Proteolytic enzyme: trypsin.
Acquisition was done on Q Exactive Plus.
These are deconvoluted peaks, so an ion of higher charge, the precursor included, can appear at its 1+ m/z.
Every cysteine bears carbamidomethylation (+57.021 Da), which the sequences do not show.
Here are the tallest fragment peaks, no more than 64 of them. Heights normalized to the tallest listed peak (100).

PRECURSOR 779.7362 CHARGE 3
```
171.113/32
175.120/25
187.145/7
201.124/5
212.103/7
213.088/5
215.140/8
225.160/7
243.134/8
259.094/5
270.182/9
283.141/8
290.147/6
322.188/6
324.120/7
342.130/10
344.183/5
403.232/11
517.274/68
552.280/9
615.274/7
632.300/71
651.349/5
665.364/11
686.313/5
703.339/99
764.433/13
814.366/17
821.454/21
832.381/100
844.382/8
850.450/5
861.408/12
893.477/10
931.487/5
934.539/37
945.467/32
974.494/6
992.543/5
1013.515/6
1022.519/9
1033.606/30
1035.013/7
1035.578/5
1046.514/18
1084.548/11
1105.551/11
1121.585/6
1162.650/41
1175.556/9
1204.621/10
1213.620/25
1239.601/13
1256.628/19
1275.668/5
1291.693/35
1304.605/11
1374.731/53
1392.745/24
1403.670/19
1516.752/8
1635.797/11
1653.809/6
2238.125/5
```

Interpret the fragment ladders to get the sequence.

The precursor sits at m/z 779.7362 with charge 3+, so the neutral mass is 2336.187 Da.

y series | from C-terminus | start H2O + H+ (19.018):
y1 175.120: +156.102 = R
y2 290.147: +115.027 = D
y3 403.232: +113.085 = L/I
y4 517.274: +114.042 = N
y5 632.300: +115.026 = tentatively D
y6 703.339: +71.039 = A
y7 832.381: +129.042 = E
y8 945.467: +113.086 = L/I
y9 1046.514: +101.047 = T
y10 1175.556: +129.042 = E
y11 1304.605: +129.049 = E
y12 1403.670: +99.065 = V
y13 1516.752: +113.082 = L/I
y14 1653.809: +137.057 = H
y? 2238.125: +584.316 = unidentified residues
Beyond the last y ion, up to the whole peptide (MH+): 99.07 = V

Start at 1.007 (a proton) and follow the b series from the N-terminus:
b2 171.113: +170.106 = a gap (could be A + V, or G + L/I, in either order)
b3 270.182: +99.069 = V
b? 821.454: +551.272 = unidentified residues
b? 934.539: +113.085 = L/I
b? 1033.606: +99.067 = V
b? 1162.650: +129.044 = E
b? 1291.693: +129.043 = E
b? 1392.745: +101.052 = T

Between the cleavages of b 171.113 and y 2238.125, by the precursor mass: 71.04 = A
Between the cleavages of b 270.182 and y 1653.809, by the precursor mass: 414.21 = unidentified residues

These steps get as far as VAV<414.21>HLVEETLEA<115.026>NLDR, leaving the gaps open. L stands for leucine or isoleucine, which have the same mass.

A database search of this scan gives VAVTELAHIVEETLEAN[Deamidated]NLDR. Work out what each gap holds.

The gap of 414.21 is TELA, calculated 414.211.
The gap of 115.026 is N[Deamidated], calculated 115.027.
Whole peptide: calculated 2336.186 Da, measured 2336.187.

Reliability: 95%
Labelled peaks:
- 171.113: b2
- 175.120: y1
- 187.145: int TL-CO
- 201.124: int VT
- 215.140: int TL
- 243.134: int EL
- 259.094: int EE
- 270.182: b3
- 290.147: y2
- 322.188: int LAH
- 344.183: int TEL
- 403.232: y3
- 517.274: y4
- 615.274: y5-NH3
- 632.300: y5
- 686.313: y6-NH3
- 703.339: y6
- 814.366: y7-H2O
- 821.454: b8
- 832.381: y7
- 934.539: b9
- 945.467: y8
- 1033.606: b10
- 1046.514: y9
- 1162.650: b11
- 1175.556: y10
- 1291.693: b12
- 1304.605: y11
- 1374.731: b13-H2O
- 1392.745: b13
- 1403.670: y12
- 1516.752: y13
- 1635.797: y14-H2O
- 1653.809: y14
- 2238.125: y20